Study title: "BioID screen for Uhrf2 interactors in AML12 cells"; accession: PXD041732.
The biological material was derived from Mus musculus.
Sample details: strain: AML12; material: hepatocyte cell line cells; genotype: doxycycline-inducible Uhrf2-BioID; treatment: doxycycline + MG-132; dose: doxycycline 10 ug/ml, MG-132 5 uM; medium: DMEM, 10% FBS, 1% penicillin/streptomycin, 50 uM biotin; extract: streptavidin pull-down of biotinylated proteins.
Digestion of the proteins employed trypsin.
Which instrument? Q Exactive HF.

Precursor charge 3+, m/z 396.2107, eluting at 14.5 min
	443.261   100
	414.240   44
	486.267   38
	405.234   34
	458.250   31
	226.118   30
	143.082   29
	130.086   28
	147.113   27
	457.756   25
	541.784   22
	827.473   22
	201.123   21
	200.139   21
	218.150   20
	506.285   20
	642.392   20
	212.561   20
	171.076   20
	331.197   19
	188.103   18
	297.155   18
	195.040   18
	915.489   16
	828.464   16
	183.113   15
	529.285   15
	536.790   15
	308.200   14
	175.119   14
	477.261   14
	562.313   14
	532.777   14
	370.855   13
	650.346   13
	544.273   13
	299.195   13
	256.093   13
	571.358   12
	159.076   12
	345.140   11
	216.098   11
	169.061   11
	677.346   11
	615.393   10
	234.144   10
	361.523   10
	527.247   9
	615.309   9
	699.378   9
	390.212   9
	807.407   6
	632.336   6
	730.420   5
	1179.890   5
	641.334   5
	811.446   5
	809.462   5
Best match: NTGSPDRKPSK
Estimated probability: 99%
Molecular formula: C48H83N17O18
Calculated mass: 1185.6102 Da
Precursor mass error: +0.1 ppm
Explained intensity: 36%
Backbone bonds with an ion: 9 of 10
Protein match: Tyrosine-protein kinase BAZ1B (Baz1b, Q9Z277)
Measured neutral mass: 1185.610 Da
Fragment assignments:
	443.261   100 "none"
	414.240   44 "y7^2+"
	486.267   38 "y9^2+"
	405.234   34 "y7-H2O^2+"
	458.250   31 "none"
	226.118   30 "none"
	143.082   29 "none"
	130.086   28 "y1-NH3"
	147.113   27 "y1"
	457.756   25 "y8^2+"
	541.784   22 "none"
	827.473   22 "y7"
	201.123   21 "none"
	200.139   21 "none"
	218.150   20 "none"
	506.285   20 "none"
	642.392   20 "none"
	212.561   20 "none"
	171.076   20 "none"
	331.197   19 "y3"
	188.103   18 "a2"
	297.155   18 "none"
	195.040   18 "none"
	915.489   16 "none"
	828.464   16 "none"
	183.113   15 "none"
	529.285   15 "none"
	536.790   15 "y10^2+"
	308.200   14 "y5^2+"
	175.119   14 "none"
	477.261   14 "y9-H2O^2+"
	562.313   14 "none"
	532.777   14 "none"
	370.855   13 "none"
	650.346   13 "none"
	544.273   13 "none"
	299.195   13 "y5-H2O^2+"
	256.093   13 "b3-NH3"
	571.358   12 "none"
	159.076   12 "none"
	345.140   11 "none"
	216.098   11 "b2"
	169.061   11 "none"
	677.346   11 "none"
	615.393   10 "y5"
	234.144   10 "y2"
	361.523   10 "none"
	527.247   9 "none"
	615.309   9 "none"
	699.378   9 "none"
	390.212   9 "none"
	807.407   6 "none"
	632.336   6 "none"
	730.420   5 "y6"
	1179.890   5 "none"
	641.334   5 "none"
	811.446   5 "none"
	809.462   5 "y7-H2O"
Likely also present: KAASGEAKPQAK (3+, m/z 395.89): 200.14 [b2], 218.15 [y2], 443.26 [y4], 544.27 [b6], 571.36 [y5], 615.31 [b7], 642.39 [y6], 915.49 [y9]